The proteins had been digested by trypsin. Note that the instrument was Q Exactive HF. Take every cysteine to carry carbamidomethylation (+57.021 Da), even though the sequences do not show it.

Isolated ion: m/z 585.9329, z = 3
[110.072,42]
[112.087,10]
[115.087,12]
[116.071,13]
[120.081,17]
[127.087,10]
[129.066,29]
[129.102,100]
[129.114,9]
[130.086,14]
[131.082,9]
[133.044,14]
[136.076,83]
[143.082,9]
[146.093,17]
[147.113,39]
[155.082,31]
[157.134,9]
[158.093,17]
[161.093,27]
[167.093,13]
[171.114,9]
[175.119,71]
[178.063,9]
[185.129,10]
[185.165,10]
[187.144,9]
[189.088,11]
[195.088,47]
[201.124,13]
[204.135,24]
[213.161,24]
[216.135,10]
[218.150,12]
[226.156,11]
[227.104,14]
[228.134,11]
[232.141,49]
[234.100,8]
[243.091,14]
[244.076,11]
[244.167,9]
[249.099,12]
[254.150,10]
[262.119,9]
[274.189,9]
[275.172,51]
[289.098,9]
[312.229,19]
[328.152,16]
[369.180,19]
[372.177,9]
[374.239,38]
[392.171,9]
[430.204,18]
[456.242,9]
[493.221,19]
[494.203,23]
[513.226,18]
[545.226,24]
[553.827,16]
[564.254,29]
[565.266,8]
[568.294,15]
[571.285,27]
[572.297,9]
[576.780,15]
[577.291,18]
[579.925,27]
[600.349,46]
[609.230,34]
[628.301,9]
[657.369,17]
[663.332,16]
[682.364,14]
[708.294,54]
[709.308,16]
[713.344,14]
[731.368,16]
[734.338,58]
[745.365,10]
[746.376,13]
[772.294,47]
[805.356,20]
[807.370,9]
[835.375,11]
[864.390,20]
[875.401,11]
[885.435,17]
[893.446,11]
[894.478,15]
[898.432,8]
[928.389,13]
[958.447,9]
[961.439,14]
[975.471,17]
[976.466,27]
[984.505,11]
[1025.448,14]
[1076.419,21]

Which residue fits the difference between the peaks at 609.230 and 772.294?
The peaks are 163.064 apart, matching tyrosine (Y) with residue mass 163.063.

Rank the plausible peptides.
TSSKPETPGVYDM[+15.9949]DGR
Match confidence: secure, 99%

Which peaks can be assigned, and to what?
y1 175.119, y2 232.141, y4 494.203, y5 609.230, y6 772.294, y8 928.389, y9 1025.448, y9 2+ 513.226, b2 189.088, b7 731.368, b9 885.435, b10 984.505, y1-NH3 158.093, y4-CH4SO 430.204, y6-CH4SO 708.294, y7-CH4SO 807.370, y8-CH4SO 864.390, y9-CH4SO 961.439, b7-H2O 713.344, a2 161.093, precursor-H2O 3+ 579.925, int PGV 254.150, int PET 328.152, immonium R-NH3 112.087, immonium R 129.114, immonium Y 136.076

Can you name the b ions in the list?
b2, b7, b9 and b10.

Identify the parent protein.
Laminin subunit alpha-3 (LAMA3, Q16787), residues 2508 to 2523.

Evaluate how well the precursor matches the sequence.
Taking 585.9333 as the calculated m/z, the error equals -0.7 ppm.